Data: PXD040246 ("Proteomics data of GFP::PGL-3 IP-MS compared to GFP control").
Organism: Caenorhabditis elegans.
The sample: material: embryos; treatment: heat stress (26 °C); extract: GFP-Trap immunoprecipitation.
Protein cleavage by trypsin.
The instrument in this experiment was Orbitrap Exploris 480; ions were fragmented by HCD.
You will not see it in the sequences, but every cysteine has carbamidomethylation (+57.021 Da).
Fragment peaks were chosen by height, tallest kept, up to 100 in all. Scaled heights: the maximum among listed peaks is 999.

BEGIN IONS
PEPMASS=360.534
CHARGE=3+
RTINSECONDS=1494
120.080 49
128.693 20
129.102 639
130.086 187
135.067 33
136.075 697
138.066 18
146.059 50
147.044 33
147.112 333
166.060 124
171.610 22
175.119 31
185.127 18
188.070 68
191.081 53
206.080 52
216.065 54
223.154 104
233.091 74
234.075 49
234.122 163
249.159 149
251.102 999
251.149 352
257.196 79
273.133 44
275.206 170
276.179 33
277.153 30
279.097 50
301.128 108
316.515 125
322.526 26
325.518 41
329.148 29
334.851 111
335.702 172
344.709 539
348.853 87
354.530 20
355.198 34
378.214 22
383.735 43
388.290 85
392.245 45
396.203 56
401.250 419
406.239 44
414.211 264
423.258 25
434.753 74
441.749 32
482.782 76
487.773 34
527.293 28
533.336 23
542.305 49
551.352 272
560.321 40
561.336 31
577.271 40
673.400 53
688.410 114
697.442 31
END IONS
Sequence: DYLHYIKK
Match confidence: 0.99
Other contenders: none
PTMs: none; Formula: C52H78N12O13; Monoisotopic mass: 1078.5811 Da; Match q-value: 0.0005; Protein: Small ribosomal subunit protein uS17 (rps-11, Q20206); Organism: Caenorhabditis elegans; Measured neutral mass: 1078.580 Da; Residues whose order the peaks leave open: none
Explained peaks:
mz,ion
129.102,y1-H2O
130.086,y1-NH3
136.075,immonium Y
147.112,y1
223.154,internal LH-CO
249.159,internal YL-CO
251.102,a2
251.149,internal LH
257.196,y2-H2O
273.133,internal HY-CO
275.206,y2
276.179,y4++
277.153,internal YL
279.097,b2
301.128,internal HY
344.709,y5++
354.530,precursor-H2O+++
388.290,y3
401.250,y6++
414.211,internal YLH
482.782,y7++
527.293,internal LHYI
542.305,internal HYIK
551.352,y4
577.271,internal YLHY
688.410,y5